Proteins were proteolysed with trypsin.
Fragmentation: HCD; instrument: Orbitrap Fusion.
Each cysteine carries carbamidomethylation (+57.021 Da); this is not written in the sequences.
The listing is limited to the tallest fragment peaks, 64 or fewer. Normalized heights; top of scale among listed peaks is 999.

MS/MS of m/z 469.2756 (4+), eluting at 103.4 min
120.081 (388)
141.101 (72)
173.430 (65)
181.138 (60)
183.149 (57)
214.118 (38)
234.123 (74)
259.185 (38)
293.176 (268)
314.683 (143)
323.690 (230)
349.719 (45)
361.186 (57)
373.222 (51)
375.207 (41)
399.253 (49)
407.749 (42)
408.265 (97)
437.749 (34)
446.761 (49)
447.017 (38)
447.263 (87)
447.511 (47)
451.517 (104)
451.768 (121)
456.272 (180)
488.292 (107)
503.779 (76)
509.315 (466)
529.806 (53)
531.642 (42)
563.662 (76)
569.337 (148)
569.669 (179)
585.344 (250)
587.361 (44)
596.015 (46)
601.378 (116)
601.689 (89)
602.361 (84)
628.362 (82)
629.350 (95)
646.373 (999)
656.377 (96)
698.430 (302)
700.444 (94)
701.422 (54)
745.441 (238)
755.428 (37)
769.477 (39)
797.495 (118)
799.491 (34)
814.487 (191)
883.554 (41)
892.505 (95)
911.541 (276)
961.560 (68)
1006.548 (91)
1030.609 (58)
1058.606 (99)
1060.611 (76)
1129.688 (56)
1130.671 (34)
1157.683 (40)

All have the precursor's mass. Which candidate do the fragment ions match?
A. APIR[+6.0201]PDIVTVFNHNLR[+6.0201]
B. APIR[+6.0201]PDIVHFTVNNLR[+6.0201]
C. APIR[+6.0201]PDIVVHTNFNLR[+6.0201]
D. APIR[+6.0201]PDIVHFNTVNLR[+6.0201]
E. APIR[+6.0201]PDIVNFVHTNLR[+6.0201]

E (APIR[+6.0201]PDIVNFVHTNLR[+6.0201]).

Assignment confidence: confident, 99%
Fragment ions:
y5	646.37
y4	509.32
Imm-F	120.08
int. PIR[+6.0201]PDI	698.43
int. PIR[+6.0201]PD	585.34
y6	745.44
y5^2+	323.69
y14^3+ isotope	569.67
y14^3+	569.34
y5-18^2+	314.68
y15^4+ isotope	451.77
int. IR[+6.0201]PD	488.29
y15^4+	451.52
y3	408.27
b6	656.38
y5-17	629.35
y7	892.51
y8	1006.55
y15^3+	601.69
y5-18	628.36
y8^2+	503.78
a2	141.10
y1	181.14
int. VNF	361.19
y6^2+	373.22
y7^2+	446.76
y13^3+	531.64
int. R[+6.0201]PD	375.21
b7	769.48
int. VN	214.12
y7-18^2+	437.75